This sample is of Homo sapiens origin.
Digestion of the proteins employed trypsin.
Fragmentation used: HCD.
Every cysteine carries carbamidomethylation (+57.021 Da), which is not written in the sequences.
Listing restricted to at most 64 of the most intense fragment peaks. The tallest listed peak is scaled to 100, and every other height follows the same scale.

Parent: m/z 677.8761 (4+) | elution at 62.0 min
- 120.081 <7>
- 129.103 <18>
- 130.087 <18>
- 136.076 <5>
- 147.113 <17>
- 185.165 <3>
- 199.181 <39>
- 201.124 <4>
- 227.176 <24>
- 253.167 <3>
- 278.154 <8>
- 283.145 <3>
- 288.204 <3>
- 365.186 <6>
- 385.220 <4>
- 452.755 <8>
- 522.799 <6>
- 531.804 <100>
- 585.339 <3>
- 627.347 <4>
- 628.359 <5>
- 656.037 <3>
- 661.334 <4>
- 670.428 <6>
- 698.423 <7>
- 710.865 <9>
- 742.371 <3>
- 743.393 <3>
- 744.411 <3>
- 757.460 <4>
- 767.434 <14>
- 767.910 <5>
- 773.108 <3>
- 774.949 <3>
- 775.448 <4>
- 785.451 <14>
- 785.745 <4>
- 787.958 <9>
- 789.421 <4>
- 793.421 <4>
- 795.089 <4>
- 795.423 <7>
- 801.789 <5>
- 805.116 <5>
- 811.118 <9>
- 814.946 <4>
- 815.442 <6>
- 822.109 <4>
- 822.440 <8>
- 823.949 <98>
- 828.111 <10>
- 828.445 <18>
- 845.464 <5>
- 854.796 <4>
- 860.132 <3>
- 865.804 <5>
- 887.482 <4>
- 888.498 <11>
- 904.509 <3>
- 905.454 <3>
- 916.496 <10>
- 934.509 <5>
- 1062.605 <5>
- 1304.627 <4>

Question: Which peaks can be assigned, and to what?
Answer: 147.113 (y1 +K), 278.154 (y2 +M), 365.186 (y3 +S), 793.421 (y7), 1062.605 (y9 +LR), 531.804 (y9++), 656.037 (y16+++), 795.089 (y20+++), 828.111 (y21+++ +V), 865.804 (y22+++ +L), 227.176 (b2 +IL), 743.393 (b7), 823.949 (b14++), 744.411 (b19+++), 811.118 (b21+++ +LS), 854.796 (b22+++ +M), 129.103 (y1-H2O), 130.087 (y1-NH3), 522.799 (y9-H2O++), 814.946 (b14-H2O++), 815.442 (b14-NH3++), 199.181 (a2), 201.124 (int(VT)), 385.220 (int(DLR)), 136.076 (immonium Y), 795.423 (y20+++ M+1), 828.445 (y21+++ M+1)

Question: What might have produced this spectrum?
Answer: ILVTSNDSRIRLYDLRDLSLSMK
How sure: 99%

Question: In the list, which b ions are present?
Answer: b2, b7, b14, b19, b21 and b22.

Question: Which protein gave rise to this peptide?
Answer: WD repeat-containing protein 44 (WDR44, Q5JSH3), residues 757 to 779.